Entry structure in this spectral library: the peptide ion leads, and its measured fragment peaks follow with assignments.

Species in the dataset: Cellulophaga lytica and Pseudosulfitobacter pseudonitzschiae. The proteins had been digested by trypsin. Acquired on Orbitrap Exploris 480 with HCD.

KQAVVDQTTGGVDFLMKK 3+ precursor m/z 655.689
101.07 [202] = imm Q;
120.08 [167] = b2-H2O²⁺;
129.10 [854] = y1-H2O;
147.11 [126] = y1;
157.13 [179];
185.13 [287];
239.15 [84] = b2-H2O;
240.13 [119] = b2-NH3;
244.09 [116] = internal-DQ;
260.14 [91] = internal-MK;
275.21 [169] = y2;
286.16 [95];
299.17 [86] = internal-QAV;
321.18 [82] = b6²⁺;
385.21 [90] = b7²⁺;
406.25 [207] = y3;
426.73 [138] = b8-H2O²⁺;
427.27 [257];
435.74 [87] = b8²⁺;
468.25 [89];
469.26 [97] = y8²⁺;
477.26 [225] = b9-H2O²⁺;
497.77 [243] = y9²⁺;
519.33 [147] = y4;
526.34 [393] = b5;
548.30 [296] = y10²⁺;
598.82 [80] = y11²⁺;
606.32 [94];
641.36 [444] = b6;
643.68 [136];
644.01 [202];
649.68 [99] = p-H2O³⁺;
650.01 [165] = p-NH3³⁺;
652.34 [87];
658.39 [167];
663.35 [179];
666.40 [240] = y5;
691.87 [96];
720.36 [128];
734.39 [159];
752.40 [98] = b7-NH3;
769.42 [394] = b7;
769.90 [81] = y14²⁺;
781.43 [472] = y6;
848.42 [87];
849.41 [211];
850.42 [352];
852.46 [198] = b8-H2O;
854.95 [161] = y16²⁺;
870.47 [190] = b8;
880.50 [109] = y7;
910.47 [93] = y17-NH3²⁺;
918.98 [87] = y17²⁺;
937.52 [297] = y8;
994.54 [999] = y9;
996.53 [180];
997.49 [133];
1025.55 [84];
1053.50 [104];
1054.50 [236];
1085.56 [85] = b11;
1095.59 [601] = y10;
1125.54 [296];
1196.63 [278] = y11
Probability correct: 99%

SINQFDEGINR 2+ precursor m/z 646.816
110.07 [24];
115.05 [23];
120.08 [45] = imm F;
129.10 [85];
132.08 [163];
136.08 [25];
147.11 [22];
158.09 [37] = y1-NH3;
173.13 [908] = a2;
175.12 [90] = y1;
186.09 [43];
201.12 [252] = b2;
209.06 [38];
226.08 [119];
243.11 [326] = internal-NQ;
272.13 [41] = y2-NH3;
289.16 [135] = y2;
315.17 [99] = b3;
328.13 [26];
332.19 [80];
356.13 [21];
373.15 [28];
390.18 [54] = internal-NQF;
402.25 [43] = y3;
419.24 [64];
420.23 [22];
426.20 [22] = b4-NH3;
443.23 [68] = b4;
459.27 [324] = y4;
480.73 [87] = y8-H2O²⁺;
489.74 [21] = y8²⁺;
500.28 [21];
505.20 [22] = internal-NQFD;
520.24 [20];
520.73 [53];
521.21 [33];
529.24 [228];
538.24 [35] = y9-NH3²⁺;
545.28 [20];
546.76 [23] = y9²⁺;
570.30 [57] = y5-H2O;
571.29 [21];
573.27 [24] = b5-NH3;
588.31 [430] = y5;
590.30 [30] = b5;
628.38 [24];
638.31 [25] = p-NH3²⁺;
685.32 [36];
703.34 [708] = y6;
750.40 [21];
832.40 [29] = y7-H2O;
850.41 [999] = y7;
960.46 [50] = y8-H2O;
961.44 [130] = y8-NH3;
964.52 [24];
978.47 [325] = y8;
988.45 [55];
1057.47 [40];
1075.48 [205] = y9-NH3;
1086.45 [28];
1092.51 [642] = y9;
1103.48 [51];
1216.56 [65];
1217.58 [23]
Probability correct: 99%

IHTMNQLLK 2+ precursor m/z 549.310
101.07 [20] = imm Q;
110.07 [279] = imm H;
129.10 [197] = y1-H2O;
130.09 [91] = y1-NH3;
136.08 [39];
147.11 [203] = y1;
166.06 [414];
178.13 [35];
223.16 [154] = a2;
234.12 [220];
239.11 [60] = internal-HT;
243.11 [34] = internal-NQ;
251.15 [618] = b2;
260.20 [140] = y2;
290.16 [19];
307.66 [36];
334.19 [23] = b3-H2O;
352.20 [79] = b3;
354.17 [27] = b6-H2O²⁺;
354.66 [23] = b6-NH3²⁺;
356.19 [26] = internal-NQL;
363.17 [68] = b6²⁺;
373.28 [51] = y3;
374.15 [27] = internal-MNQ;
467.78 [21];
468.26 [23];
475.19 [64];
483.76 [589] = y8-H2O²⁺;
487.23 [27] = internal-MNQL;
492.24 [47];
492.77 [773] = y8²⁺;
501.34 [23] = y4;
531.79 [27];
540.31 [379] = p-H2O²⁺;
560.29 [29];
570.27 [35];
571.26 [39];
588.28 [80];
594.24 [24];
597.28 [31] = b5;
612.26 [60];
614.31 [25];
615.39 [79];
684.34 [20];
697.34 [26] = a6;
707.33 [105] = b6-H2O;
708.32 [46] = b6-NH3;
712.32 [19];
725.34 [236] = b6;
746.42 [201] = y6;
792.42 [20];
803.42 [24];
806.44 [32];
810.43 [29] = a7;
820.42 [110] = b7-H2O;
829.46 [80] = y7-H2O;
838.42 [174] = b7;
847.47 [999] = y7;
857.45 [47];
886.43 [31];
912.43 [25];
933.50 [36] = b8-H2O;
951.51 [31] = b8;
984.52 [71] = y8
Probability correct: 99%

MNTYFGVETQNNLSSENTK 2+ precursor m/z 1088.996
104.05 [103] = imm M;
129.10 [111] = y1-H2O;
136.08 [116] = imm Y;
147.11 [92] = y1;
216.10 [157] = internal-NT;
237.12 [82] = internal-TY-CO;
246.09 [467] = b2;
248.16 [88] = y2;
265.12 [118] = internal-TY;
283.14 [92];
329.13 [530] = b3-H2O;
330.12 [90];
347.14 [943] = b3;
362.20 [259] = y3;
368.16 [91] = internal-YFG;
379.16 [127] = internal-NTY;
464.20 [219];
465.18 [136];
482.21 [198] = a4;
491.25 [179] = y4;
492.19 [345] = b4-H2O;
493.19 [105];
510.20 [206] = b4;
578.28 [483] = y5;
579.27 [95];
611.26 [82];
612.26 [150];
629.28 [129];
639.26 [128] = b5-H2O;
640.25 [95];
657.27 [83] = b5;
665.31 [882] = y6;
682.31 [88];
696.28 [101] = b6-H2O;
714.29 [87] = b6;
752.34 [81] = y14-NH3²⁺;
768.34 [95];
778.40 [240] = y7;
779.39 [94];
795.34 [110] = b7-H2O;
796.32 [169];
797.34 [83];
813.37 [128] = b7;
892.44 [224] = y8;
952.99 [175];
1006.48 [469] = y9;
1071.51 [98];
1080.03 [85];
1080.52 [224];
1117.52 [146] = y10-NH3;
1134.53 [253] = y10;
1136.60 [177];
1137.61 [253];
1218.55 [94] = y11-NH3;
1235.59 [726] = y11;
1293.68 [89];
1346.61 [199] = y12-H2O;
1347.62 [234] = y12-H2O M+1;
1364.63 [999] = y12;
1463.70 [191] = y13;
1502.72 [84] = y14-H2O;
1503.70 [212] = y14-NH3;
1520.72 [899] = y14;
1667.79 [385] = y15
Probability correct: 99%

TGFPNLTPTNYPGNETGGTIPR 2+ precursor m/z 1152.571
120.08 [70] = imm F;
174.87 [29];
212.10 [206] = internal-PN;
229.13 [52];
272.17 [156] = y2;
306.15 [37] = b3;
313.15 [36] = internal-PTN;
325.19 [249] = internal-PNL;
342.22 [29];
385.26 [38] = y3;
398.24 [40];
408.23 [176];
409.22 [44];
426.23 [266] = internal-PNLT;
472.22 [29];
476.22 [34] = internal-PTNY;
500.22 [69] = b5-NH3;
517.24 [62] = b5;
529.28 [45];
573.30 [37];
577.27 [31];
585.30 [50];
600.36 [49];
602.33 [72] = a6;
612.31 [41] = b6-H2O;
613.31 [78] = b6-NH3;
630.33 [190] = b6;
686.35 [58];
695.35 [79];
696.34 [102];
701.40 [65] = y7;
703.37 [125] = a7;
713.36 [143] = b7-H2O;
714.35 [151] = b7-NH3;
731.37 [232] = b7;
787.39 [93] = y15²⁺;
830.43 [40] = y8;
838.41 [39];
901.44 [50];
982.98 [32];
991.00 [47] = y19-H2O²⁺;
991.50 [96] = y19-NH3²⁺;
1000.00 [272] = y19²⁺;
1000.50 [374] = y19²⁺ M+1;
1002.50 [32];
1074.02 [62];
1098.55 [759] = y11;
1135.56 [43];
1143.56 [31] = p-H2O²⁺;
1144.06 [92] = p-NH3²⁺;
1144.55 [65];
1189.56 [44] = b11-NH3;
1206.58 [53] = b11;
1261.61 [172] = y12;
1375.65 [77] = y13;
1376.67 [62];
1476.69 [36] = y14;
1555.75 [29] = y15-H2O;
1556.75 [42] = y15-NH3;
1573.76 [999] = y15;
1674.82 [185] = y16;
1675.80 [175];
1676.83 [47];
1788.93 [39]
Probability correct: 99%